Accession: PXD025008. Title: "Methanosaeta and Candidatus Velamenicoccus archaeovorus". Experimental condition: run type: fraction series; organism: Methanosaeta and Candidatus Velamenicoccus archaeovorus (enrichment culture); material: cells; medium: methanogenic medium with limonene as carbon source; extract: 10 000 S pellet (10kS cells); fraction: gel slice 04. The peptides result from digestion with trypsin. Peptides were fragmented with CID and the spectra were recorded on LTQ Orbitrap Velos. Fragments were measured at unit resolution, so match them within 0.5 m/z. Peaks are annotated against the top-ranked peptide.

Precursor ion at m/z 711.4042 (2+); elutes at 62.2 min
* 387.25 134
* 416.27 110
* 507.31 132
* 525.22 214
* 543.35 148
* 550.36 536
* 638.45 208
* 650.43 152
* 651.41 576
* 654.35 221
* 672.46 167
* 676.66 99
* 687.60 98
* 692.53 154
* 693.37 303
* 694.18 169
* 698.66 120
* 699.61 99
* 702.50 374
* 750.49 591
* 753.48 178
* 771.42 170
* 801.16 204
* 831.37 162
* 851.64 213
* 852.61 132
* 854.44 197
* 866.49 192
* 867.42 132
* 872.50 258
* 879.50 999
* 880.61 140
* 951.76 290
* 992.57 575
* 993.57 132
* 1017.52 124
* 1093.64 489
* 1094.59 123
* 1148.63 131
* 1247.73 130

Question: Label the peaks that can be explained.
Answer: y3 +LVR = 387.25; y4 +Y = 550.36; y5 +T = 651.41; y6 +V = 750.49; y7 +E = 879.50; y8 +L = 992.57; y9 +T = 1093.64; b6 = 543.35; b7 +E = 672.46; b8 +V = 771.42; b9 +T = 872.50; b11 +YL = 1148.63; b12 +V = 1247.73; b7-H2O = 654.35; b8-H2O = 753.48; b9-H2O = 854.44; b10-H2O = 1017.52; parent-H2O^2+ = 702.50; y7 isotope = 880.61; y8 isotope = 993.57; y9 isotope = 1094.59

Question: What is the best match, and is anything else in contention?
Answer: AGSLTLEVTYLVR
Chance of being right: 99%

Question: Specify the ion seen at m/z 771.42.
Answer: m/z 771.42 corresponds to b8, i.e. the first 8 residues (AGSLTLEV), charge 1+.